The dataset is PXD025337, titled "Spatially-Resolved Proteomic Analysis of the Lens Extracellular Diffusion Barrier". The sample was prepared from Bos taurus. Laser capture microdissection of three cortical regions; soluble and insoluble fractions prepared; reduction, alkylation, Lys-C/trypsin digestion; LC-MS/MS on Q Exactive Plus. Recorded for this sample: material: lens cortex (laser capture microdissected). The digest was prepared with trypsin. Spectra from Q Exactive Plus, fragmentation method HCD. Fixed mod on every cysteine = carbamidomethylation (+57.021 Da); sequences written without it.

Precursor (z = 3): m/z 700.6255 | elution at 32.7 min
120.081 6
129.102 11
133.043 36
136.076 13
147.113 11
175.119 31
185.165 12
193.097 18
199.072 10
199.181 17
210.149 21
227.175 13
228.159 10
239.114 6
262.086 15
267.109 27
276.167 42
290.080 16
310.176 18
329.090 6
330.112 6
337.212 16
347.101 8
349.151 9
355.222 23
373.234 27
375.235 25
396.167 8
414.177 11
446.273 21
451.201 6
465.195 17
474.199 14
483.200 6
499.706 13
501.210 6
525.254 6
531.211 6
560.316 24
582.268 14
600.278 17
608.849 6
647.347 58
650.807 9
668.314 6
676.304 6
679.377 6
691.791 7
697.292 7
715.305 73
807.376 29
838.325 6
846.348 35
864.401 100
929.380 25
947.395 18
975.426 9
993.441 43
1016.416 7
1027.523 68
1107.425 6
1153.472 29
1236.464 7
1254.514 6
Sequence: HEFSVDMTCEGCSNAVTR
Posterior probability: 99%
Modified residues: only the fixed ones
Formula: C83H130N26O32S3
Share of listed intensity explained: 68%
Protein: Copper transport protein ATOX1 (ATOX1, Q3T0E0)
Organism: Bos taurus
Observed mass: 2098.855 Da
Order not fixed by the main ion series: H1-E2
Labelled peaks:
120.081 6 F immonium
129.102 11 ?
133.043 36 C(cam) immonium
136.076 13 ?
147.113 11 ?
175.119 31 y1
185.165 12 ?
193.097 18 ?
199.072 10 ?
199.181 17 ?
210.149 21 ?
227.175 13 ?
228.159 10 ?
239.114 6 a2
262.086 15 int. TC
267.109 27 b2
276.167 42 y2
290.080 16 int. CE
310.176 18 ?
329.090 6 int. CEG-H2O
330.112 6 ?
337.212 16 ?
347.101 8 int. CEG
349.151 9 b6-H2O++
355.222 23 ?
373.234 27 ?
375.235 25 y3
396.167 8 b3-H2O
414.177 11 b3
446.273 21 y4
451.201 6 ?
465.195 17 b8-H2O++
474.199 14 b8++
483.200 6 b4-H2O
499.706 13 ?
501.210 6 b4
525.254 6 ?
531.211 6 ?
560.316 24 y5
582.268 14 b5-H2O
600.278 17 b5
608.849 6 ?
647.347 58 y6
650.807 9 ?
668.314 6 ?
676.304 6 ?
679.377 6 ?
691.791 7 ?
697.292 7 b6-H2O
715.305 73 b6
807.376 29 y7
838.325 6 ?
846.348 35 b7
864.401 100 y8
929.380 25 b8-H2O
947.395 18 b8
975.426 9 y9-H2O
993.441 43 y9
1016.416 7 ?
1027.523 68 ?
1107.425 6 b9
1153.472 29 y10
1236.464 7 b10
1254.514 6 y11